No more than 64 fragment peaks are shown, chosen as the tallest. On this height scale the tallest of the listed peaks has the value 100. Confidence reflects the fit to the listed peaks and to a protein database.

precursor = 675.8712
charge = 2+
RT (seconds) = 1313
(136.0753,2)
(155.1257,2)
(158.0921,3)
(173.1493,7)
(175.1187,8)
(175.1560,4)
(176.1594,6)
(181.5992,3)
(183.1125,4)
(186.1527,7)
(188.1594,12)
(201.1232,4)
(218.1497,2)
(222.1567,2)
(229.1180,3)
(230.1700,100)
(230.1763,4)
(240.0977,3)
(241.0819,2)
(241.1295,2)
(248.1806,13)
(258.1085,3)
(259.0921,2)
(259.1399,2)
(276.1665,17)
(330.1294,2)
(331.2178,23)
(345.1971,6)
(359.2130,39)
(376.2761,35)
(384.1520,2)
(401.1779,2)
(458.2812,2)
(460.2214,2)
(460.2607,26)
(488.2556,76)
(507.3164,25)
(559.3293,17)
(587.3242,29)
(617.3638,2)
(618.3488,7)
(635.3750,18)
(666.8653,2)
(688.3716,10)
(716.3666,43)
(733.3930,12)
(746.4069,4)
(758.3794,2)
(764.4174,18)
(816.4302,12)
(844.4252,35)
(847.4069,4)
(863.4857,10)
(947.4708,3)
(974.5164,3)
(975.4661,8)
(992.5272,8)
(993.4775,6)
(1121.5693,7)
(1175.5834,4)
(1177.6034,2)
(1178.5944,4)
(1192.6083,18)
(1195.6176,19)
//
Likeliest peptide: [TMT6plex]-EEVEQMK[TMT6plex]
Conf.: secure
Formula: C52[13C]8H101N11[15N]2O19S
Calculated mass: 1349.7266 Da
Error: +0.9 ppm
Share of listed intensity explained: 74%
From protein: Hsp70-binding protein 1 (Hspbp1, Q6IMX7)
Residues: 86-92
Organism: Rattus norvegicus
Peak assignments: 201.1232 int(EV-CO) | 229.1180 int(EV) | 230.1700 whole tag | 240.0977 int(EQ-H2O) | 258.1085 int(EQ) | 331.2178 a1 | 359.2130 b1 | 376.2761 y1 | 460.2607 a2 | 488.2556 b2 | 507.3164 y2 | 559.3293 a3 | 587.3242 b3 | 617.3638 y3-H2O | 618.3488 y3-NH3 | 635.3750 y3 | 666.8653 prec-H2O++ | 688.3716 a4 | 716.3666 b4 | 746.4069 y4-H2O | 764.4174 y4 | 816.4302 a5 | 844.4252 b5 | 863.4857 y5 | 947.4708 a6 | 974.5164 y6-H2O | 975.4661 b6 | 992.5272 y6

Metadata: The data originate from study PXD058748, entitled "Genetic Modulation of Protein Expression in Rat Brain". Organism: Rattus norvegicus. Cleaved with trypsin. Fragmentation: HCD; instrument: Orbitrap Fusion.